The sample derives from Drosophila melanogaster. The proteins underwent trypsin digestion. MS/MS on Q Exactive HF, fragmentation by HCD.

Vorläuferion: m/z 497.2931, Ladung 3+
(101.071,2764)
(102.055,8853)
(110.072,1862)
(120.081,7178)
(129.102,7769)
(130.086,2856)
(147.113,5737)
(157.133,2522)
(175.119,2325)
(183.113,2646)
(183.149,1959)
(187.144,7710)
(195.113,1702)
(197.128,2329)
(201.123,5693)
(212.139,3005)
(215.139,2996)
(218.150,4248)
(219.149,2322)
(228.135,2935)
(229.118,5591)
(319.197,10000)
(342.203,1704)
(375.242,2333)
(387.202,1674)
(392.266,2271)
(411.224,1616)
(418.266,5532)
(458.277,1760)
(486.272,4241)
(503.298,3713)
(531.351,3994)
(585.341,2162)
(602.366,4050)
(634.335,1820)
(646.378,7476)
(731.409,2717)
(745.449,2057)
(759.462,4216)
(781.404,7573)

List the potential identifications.
KFVQVEIDLVTAK [very high, 99%]

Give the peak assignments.
Imm-Q 101.071
Imm-E 102.055
Imm-F 120.081
y1-H2O 129.102
y1-NH3 130.086
y1 147.113
y2-NH3 201.123
y2 218.150
int. VQ 228.135
int. VE 229.118
y3 319.197
int. VEI 342.203
b3 375.242
y4 418.266
b4-NH3 486.272
b4 503.298
y5 531.351
b5-NH3 585.341
b5 602.366
y6 646.378
b6 731.409
y7 759.462

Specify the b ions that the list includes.
b3, b4, b5 and b6.